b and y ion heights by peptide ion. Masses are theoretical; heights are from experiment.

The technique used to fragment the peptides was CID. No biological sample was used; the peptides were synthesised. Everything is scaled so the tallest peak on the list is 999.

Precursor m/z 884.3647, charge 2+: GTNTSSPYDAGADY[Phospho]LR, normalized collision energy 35
288.203 10 y2
374.167 40 b4
461.199 20 b5
531.233 140 y3
548.231 60 b6
610.753 30 y10 2+
645.284 10 b7
646.260 90 y4
654.269 20 y11 2+
697.785 10 y12 2+
717.297 60 y5
748.309 30 y13 2+
774.318 290 y6
805.330 80 y14 2+
808.347 40 b8
845.355 250 y7
855.854 10 y15 2+
923.374 80 b9
960.382 180 y8
994.411 70 b10
1051.433 10 b11
1122.470 40 b12
1123.446 60 y9
1220.498 999 y10
1237.497 40 b13
1307.530 330 y11
1394.562 150 y12
1480.526 20 b14
1495.610 30 y13
1593.610 20 b15

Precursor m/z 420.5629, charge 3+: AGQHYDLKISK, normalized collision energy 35
129.066 60 b2
147.113 10 y1
197.595 10 b4 2+
234.145 20 y2
238.166 20 y4 2+
294.708 999 y5 2+
336.640 10 b6 2+
347.229 140 y3
394.183 20 b4
433.753 30 y7 2+
457.230 20 b8 2+
475.324 50 y4
502.282 130 y8 2+
513.772 10 b9 2+
557.247 100 b5
566.311 60 y9 2+
588.408 10 y5
594.822 90 y10 2+
672.274 450 b6
785.358 20 b7

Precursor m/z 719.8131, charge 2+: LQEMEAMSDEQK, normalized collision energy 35
242.150 230 b2
275.171 40 y2
371.193 200 b3
404.214 60 y3
502.233 120 b4
519.241 220 y4
599.242 10 y10 2+
606.273 679 y5
631.276 190 b5
663.271 130 y11 2+
702.313 579 b6
737.313 400 y6
808.351 599 y7
833.353 260 b7
920.385 110 b8
937.393 410 y8
1035.412 90 b9
1068.434 390 y9
1164.455 70 b10
1197.476 999 y10
1292.513 90 b11

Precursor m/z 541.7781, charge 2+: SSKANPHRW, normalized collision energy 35
175.071 20 b2
187.605 10 b4 2+
303.166 60 b3
355.180 30 y5 2+
361.198 280 y2
374.203 190 b4
390.699 70 y6 2+
439.733 719 b8 2+
454.746 619 y7 2+
488.246 390 b5
498.257 190 y3
585.299 30 b6
595.310 999 y4
709.353 549 y5
722.358 130 b7
780.390 579 y6
878.459 10 b8
908.485 20 y7

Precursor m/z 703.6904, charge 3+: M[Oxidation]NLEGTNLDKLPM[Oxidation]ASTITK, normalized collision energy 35
248.160 30 y2
262.086 150 b2
361.245 10 y3
375.170 240 b3
432.728 509 y8 2+
489.270 50 y9 2+
504.212 150 b4
549.324 40 y5
553.318 90 y10 2+
561.234 30 b5
566.769 30 b10 2+
610.831 110 y11 2+
620.361 90 y6
623.311 130 b11 2+
662.281 40 b6
667.373 70 y12 2+
671.837 80 b12 2+
724.395 100 y13 2+
745.355 10 b13 2+
767.397 50 y7
774.919 110 y14 2+
776.324 30 b7
803.429 679 y15 2+
824.389 10 b15 2+
864.450 729 y8
867.951 999 y16 2+
874.913 10 b16 2+
889.408 40 b8
924.493 470 y17 2+
931.455 30 b17 2+
977.534 70 y9
981.514 100 y18 2+
1004.435 100 b9
1105.629 20 y10
1132.530 40 b10
1245.614 130 b11

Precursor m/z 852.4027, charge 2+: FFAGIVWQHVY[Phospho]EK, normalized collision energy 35
276.155 30 y2
295.144 80 b2
366.181 60 b3
423.203 150 b4
442.189 60 y6 2+
519.185 250 y3
536.287 150 b5
543.780 20 b9 2+
584.763 140 y8 2+
593.314 100 b10 2+
618.253 180 y4
635.355 150 b6
641.305 60 y9 2+
669.816 240 y10 2+
705.334 719 y11 2+
714.829 60 b11 2+
755.312 270 y5
778.869 310 y12 2+
779.350 300 b12 2+
821.434 799 b7
883.371 90 y6
949.493 70 b8
1069.450 999 y7
1086.552 170 b9
1168.519 889 y8
1185.620 330 b10
1281.603 100 y9
1338.624 70 y10
1409.661 80 y11
1428.650 150 b11
1556.730 60 y12
1557.693 210 b12

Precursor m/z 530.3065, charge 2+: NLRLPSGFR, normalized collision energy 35
175.119 182 y1
228.134 91 b2
322.187 30 y2
379.209 61 y3
384.235 333 b3
416.743 121 y7 2+
443.251 61 b8 2+
466.241 61 y4
473.285 151 y8 2+
497.319 212 b4
563.294 999 y5
676.378 787 y6
681.404 91 b6
738.426 212 b7
885.494 484 b8

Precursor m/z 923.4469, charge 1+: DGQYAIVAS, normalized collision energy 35
535.215 60 b5
648.299 320 b6
747.367 619 b7
808.420 10 y8
818.404 999 b8

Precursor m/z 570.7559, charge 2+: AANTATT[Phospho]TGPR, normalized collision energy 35
175.119 60 y1
257.124 60 b3
272.172 300 y2
306.131 10 y5 2+
329.193 370 y3
356.655 20 y6 2+
358.172 270 b4
429.209 440 b5
430.241 370 y4
442.697 50 y8 2+
499.719 859 y9 2+
530.257 270 b6
535.237 490 y10 2+
611.255 210 y5
711.271 40 b7
712.303 999 y6
783.340 559 y7
812.319 30 b8
869.340 120 b9
884.387 240 y8
966.393 10 b10
998.430 50 y9